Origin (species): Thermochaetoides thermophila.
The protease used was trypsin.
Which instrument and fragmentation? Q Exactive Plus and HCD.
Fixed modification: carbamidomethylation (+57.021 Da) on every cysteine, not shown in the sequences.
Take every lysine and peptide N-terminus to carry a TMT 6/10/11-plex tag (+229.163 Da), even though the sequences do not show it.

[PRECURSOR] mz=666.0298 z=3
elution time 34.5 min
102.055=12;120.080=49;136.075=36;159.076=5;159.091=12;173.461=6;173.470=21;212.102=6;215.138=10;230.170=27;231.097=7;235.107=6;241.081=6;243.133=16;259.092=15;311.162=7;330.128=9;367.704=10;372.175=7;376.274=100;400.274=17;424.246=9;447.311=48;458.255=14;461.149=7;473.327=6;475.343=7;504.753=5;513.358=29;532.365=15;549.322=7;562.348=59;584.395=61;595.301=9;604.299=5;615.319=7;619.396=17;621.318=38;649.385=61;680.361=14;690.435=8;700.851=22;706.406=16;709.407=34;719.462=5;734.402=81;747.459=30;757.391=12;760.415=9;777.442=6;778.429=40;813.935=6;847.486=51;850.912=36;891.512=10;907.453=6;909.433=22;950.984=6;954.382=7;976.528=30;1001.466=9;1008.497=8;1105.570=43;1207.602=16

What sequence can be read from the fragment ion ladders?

The precursor has m/z 666.0298 and charge 3+, which gives a neutral mass of 1995.068 Da.

y ions in order from the C-terminus, measured from water plus a proton (19.018):
y1 376.274: +357.256 = K(+229.16)
y3 649.385: +273.111 = a gap (could be C(+57.02) + L/I, or S + W, in either order)
y4 778.429: +129.044 = E
y5 891.512: +113.083 = L/I
Interval from the last y ion to the full peptide (MH+): 1104.56 = a stretch that the mass alone does not identify

In the b series, reading runs from the N-terminus and begins at a proton (1.007):
b2 458.255: +457.248 = a gap (could be M + P, or N + N, after taking off the terminal +229.16, in either order)
b3 621.318: +163.063 = Y
b4 734.402: +113.084 = L/I
b5 847.486: +113.084 = L/I
b6 976.528: +129.042 = E
b7 1105.570: +129.042 = E

From these steps alone: <457.248>YLLEELE<273.111>K. Each L may be isoleucine.

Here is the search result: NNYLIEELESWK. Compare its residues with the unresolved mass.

457.248: [+229.1629]-NN, 457.249 by calculation
273.111: SW, 273.111 by calculation
Total: 1995.072 Da calculated, 1995.068 Da from the precursor.

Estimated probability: 0.99
Labelled peaks: imm. E = 102.055, imm. Y = 136.075, imm. W = 159.091, IE-CO internal = 215.138, cleaved tag = 230.170, EE-CO internal = 231.097, EE-H2O internal = 241.081, IE internal = 243.133, EE internal = 259.092, IEE internal = 372.175, y1 = 376.274, b2 = 458.255, b3 = 621.318, y3 = 649.385, a4 = 706.406, b4 = 734.402, y4-H2O = 760.415, y4 = 778.429, b5 = 847.486, y5 = 891.512, b6 = 976.528, b7 = 1105.570